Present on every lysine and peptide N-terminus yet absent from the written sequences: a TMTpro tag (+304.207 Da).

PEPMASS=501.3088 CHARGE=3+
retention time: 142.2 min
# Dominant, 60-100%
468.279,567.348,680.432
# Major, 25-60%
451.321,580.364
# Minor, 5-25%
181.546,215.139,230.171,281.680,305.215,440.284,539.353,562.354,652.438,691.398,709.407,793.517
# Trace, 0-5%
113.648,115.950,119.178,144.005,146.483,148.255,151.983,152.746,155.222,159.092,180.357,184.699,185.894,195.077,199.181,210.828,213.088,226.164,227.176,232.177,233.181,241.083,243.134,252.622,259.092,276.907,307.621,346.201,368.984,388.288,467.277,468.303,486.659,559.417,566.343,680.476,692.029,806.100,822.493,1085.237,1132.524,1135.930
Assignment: YVLLEEK
Estimated confidence: 0.99
Other candidates: none in contention
Modified residues: only the fixed ones; Explained intensity: 83%; Cleavages seen: 6 of 6; Protein match: Alpha-2-macroglobulin receptor-associated protein (Lrpap1, P55302); Position in protein: 327-333; Observed mass: 1500.905 Da
Labelled peaks: [(199.181, "int LL-CO"), (215.139, "int LE-CO"), (226.164, "y_1^2"), (227.176, "int LL"), (241.083, "int EE-H2O"), (243.134, "int LE"), (259.092, "int EE"), (281.680, "y_2-H2O^2"), (305.215, "whole tag"), (346.201, "y_3-H2O^2"), (440.284, "a_1"), (451.321, "y_1"), (468.279, "b_1"), (539.353, "a_2"), (562.354, "y_2-H2O"), (567.348, "b_2"), (580.364, "y_2"), (652.438, "a_3"), (680.432, "b_3"), (691.398, "y_3-H2O"), (709.407, "y_3"), (793.517, "b_4"), (822.493, "y_4")]

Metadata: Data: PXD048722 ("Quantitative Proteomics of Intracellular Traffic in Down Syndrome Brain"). The sample derives from Mus musculus. Sample conditions: strain: Ts65Dn x B6C3F1 offspring; material: cerebral cortex synaptic fraction; extract: Triton-insoluble synaptic fraction. For digestion, trypsin was used. Spectra were acquired on Orbitrap Fusion.